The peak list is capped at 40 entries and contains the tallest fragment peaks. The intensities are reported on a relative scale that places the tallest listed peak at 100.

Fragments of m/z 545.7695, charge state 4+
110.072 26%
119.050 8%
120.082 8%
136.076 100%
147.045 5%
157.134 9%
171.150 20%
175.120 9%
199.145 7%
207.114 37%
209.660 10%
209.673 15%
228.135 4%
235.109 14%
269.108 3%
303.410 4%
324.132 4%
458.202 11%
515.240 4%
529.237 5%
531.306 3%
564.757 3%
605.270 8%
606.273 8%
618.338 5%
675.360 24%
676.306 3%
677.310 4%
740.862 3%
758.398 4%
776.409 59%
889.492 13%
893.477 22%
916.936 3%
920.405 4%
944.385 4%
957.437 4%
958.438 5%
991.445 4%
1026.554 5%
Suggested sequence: YAINTHMHADHITGSGWLR
Confidence: high
Modified residues: none | Elemental formula: C96H142N30O27S | Calculated mass: 2179.0381 Da | Intensity explained: 64% | Protein: Persulfide dioxygenase ETHE1, mitochondrial (CG30022;CG30023, Q86PD3) | Residues: 99-117
Annotation: 136.076 is imm(Y), 776.409 is y(7), 207.114 is a(2), 110.072 is imm(H), 675.360 is y(6), 235.109 is b(2), 889.492 is y(8), 175.120 is y(1), 1026.554 is y(9), 618.338 is y(5), 758.398 is y(7)-18, 324.132 is int HAD, 228.135 is int IN, 269.108 is int HM, 740.862 is y(13)^2, 531.306 is y(4), 916.936 is y(16)^2

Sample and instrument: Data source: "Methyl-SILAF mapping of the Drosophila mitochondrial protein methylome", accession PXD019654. This one is from Drosophila melanogaster. Enzyme: trypsin. The experiment used HCD for fragmentation.